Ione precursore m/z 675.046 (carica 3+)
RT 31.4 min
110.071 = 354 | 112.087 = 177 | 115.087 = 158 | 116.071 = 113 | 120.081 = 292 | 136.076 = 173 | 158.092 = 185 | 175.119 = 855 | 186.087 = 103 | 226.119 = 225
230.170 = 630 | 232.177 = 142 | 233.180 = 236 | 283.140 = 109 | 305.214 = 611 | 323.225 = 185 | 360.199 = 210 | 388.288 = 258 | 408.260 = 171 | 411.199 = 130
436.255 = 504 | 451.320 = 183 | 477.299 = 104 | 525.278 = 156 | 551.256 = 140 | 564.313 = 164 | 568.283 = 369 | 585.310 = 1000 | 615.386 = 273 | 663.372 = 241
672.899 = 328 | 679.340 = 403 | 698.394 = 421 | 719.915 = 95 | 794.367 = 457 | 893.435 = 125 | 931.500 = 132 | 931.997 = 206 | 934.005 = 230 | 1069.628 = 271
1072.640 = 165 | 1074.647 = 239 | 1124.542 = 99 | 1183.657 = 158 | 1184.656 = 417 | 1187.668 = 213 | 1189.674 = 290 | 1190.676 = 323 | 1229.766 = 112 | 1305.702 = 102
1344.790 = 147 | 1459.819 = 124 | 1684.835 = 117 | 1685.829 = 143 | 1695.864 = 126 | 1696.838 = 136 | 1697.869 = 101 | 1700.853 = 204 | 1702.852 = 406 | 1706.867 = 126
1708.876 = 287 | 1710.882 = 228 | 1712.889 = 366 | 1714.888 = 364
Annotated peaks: 175.119 -> y1 +R; 360.199 -> y3 +GQ; 585.310 -> y5 +PQ; 698.394 -> y6 +L; 1229.766 -> y8 +VK[TMTpro]; 615.386 -> y8^2; 1344.790 -> y9 +D; 672.899 -> y9^2; 1459.819 -> y10 +N[Deamidated]; 436.255 -> b1 +[TMTpro]-M; 564.313 -> b2 +Q; 679.340 -> b3 +N[Deamidated]; 794.367 -> b4 +D; 893.435 -> b5 +V; 663.372 -> b6^2 +K[TMTpro]; 719.915 -> b7^2 +L; 158.092 -> y1-NH3; 568.283 -> y5-NH3; 408.260 -> a1; 283.140 -> internal PQG; 411.199 -> internal PQGQ; 112.087 -> imm(R-NH3); 305.214 -> cleaved tag
Peptide: [TMTpro]-MQN[Deamidated]DVK[TMTpro]LPQGQR (99%)
Modifications: a TMTpro tag on the N-terminus, deamidation on N3 and a TMTpro tag on K6
Chemical formula: C74[13C]14H149N21[15N]4O26S
Share of listed intensity explained: 45%
Bond coverage: 9 of 11
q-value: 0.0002
Source protein: Mitochondrial dicarboxylate carrier (SLC25A10, Q9UBX3)
Organism: Homo sapiens
Neutral mass: 2022.116 Da
Order not fixed by the main ion series: P8-Q9, G10-Q11

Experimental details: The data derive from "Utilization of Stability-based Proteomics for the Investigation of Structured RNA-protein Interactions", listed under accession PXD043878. The material is from Homo sapiens. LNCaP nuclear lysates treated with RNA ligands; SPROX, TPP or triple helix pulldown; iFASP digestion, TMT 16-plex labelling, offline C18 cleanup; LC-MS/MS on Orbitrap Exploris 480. Recorded for this sample: strain: LNCaP; material: nuclear lysate. The digesting enzyme was trypsin. Recorded with HCD fragmentation (instrument: Orbitrap Exploris 480).